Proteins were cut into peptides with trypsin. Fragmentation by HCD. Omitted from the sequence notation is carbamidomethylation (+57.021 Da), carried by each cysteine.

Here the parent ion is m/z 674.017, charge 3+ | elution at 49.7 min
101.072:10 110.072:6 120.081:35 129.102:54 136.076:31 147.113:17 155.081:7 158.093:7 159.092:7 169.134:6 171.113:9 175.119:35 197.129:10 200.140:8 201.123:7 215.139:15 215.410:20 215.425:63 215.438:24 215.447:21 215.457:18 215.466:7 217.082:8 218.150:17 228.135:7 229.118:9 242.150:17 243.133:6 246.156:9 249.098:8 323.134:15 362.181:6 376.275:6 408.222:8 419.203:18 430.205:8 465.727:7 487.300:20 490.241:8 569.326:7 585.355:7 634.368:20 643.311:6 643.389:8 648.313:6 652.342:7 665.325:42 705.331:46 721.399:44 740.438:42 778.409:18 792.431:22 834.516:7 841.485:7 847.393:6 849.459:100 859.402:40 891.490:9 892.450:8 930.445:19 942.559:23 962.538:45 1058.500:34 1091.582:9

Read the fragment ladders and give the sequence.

The precursor, m/z 674.017 with charge state 3+, has neutral mass 2019.029 Da.

y ions in order from the C-terminus, measured from water plus a proton (19.018):
y1 175.119: +156.101 = R
y2 246.156: +71.037 = A
y4 487.300: +241.144 = maybe L/I + Q; order not shown
y5 634.368: +147.068 = F
y6 721.399: +87.031 = S
y7 792.431: +71.032 = A
y8 849.459: +57.028 = G
y9 962.538: +113.079 = L/I
MH+ - last y ion: 1057.50 = residues not identified by this step

b series from the N-terminal end, starting value H+ (1.007):
b2 249.098: +248.091 = maybe M(+15.99) + T; order not shown
b3 362.181: +113.083 = L/I
b4 419.203: +57.022 = G
b5 490.241: +71.038 = A
b7 648.313: +158.072 = maybe A + S, or G + T; order not shown
b8 705.331: +57.018 = G
b10 859.402: +154.071 = maybe G + P; order not shown
b11 930.445: +71.043 = A
b12 1058.500: +128.055 = Q

The steps fix (248.091 Da)LGA(158.072 Da)G(154.071 Da)AQLGASF(241.144 Da)AR, where a mass stands for residues that they leave open. I and L are not distinguished.

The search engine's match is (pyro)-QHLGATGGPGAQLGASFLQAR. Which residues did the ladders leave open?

- (pyro)-QH: calculated 248.091, observed 248.091
- TG: calculated 158.069, observed 158.072
- PG: calculated 154.074, observed 154.071
- LQ: calculated 241.143, observed 241.144
The peptide's calculated mass is 2019.029 Da.

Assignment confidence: 99%
Explained peaks: 101.072 = immonium Q | 110.072 = immonium H | 120.081 = immonium F | 155.081 = int GP | 158.093 = y1-NH3 | 171.113 = int LG | 175.119 = y1 | 242.150 = int QL | 246.156 = y2 | 249.098 = b2 | 362.181 = b3 | 419.203 = b4 | 430.205 = b10++ | 465.727 = b11++ | 487.300 = y4 | 490.241 = b5 | 634.368 = y5 | 648.313 = b7 | 705.331 = b8 | 721.399 = y6 | 792.431 = y7 | 849.459 = y8 | 859.402 = b10 | 930.445 = b11 | 962.538 = y9 | 1058.500 = b12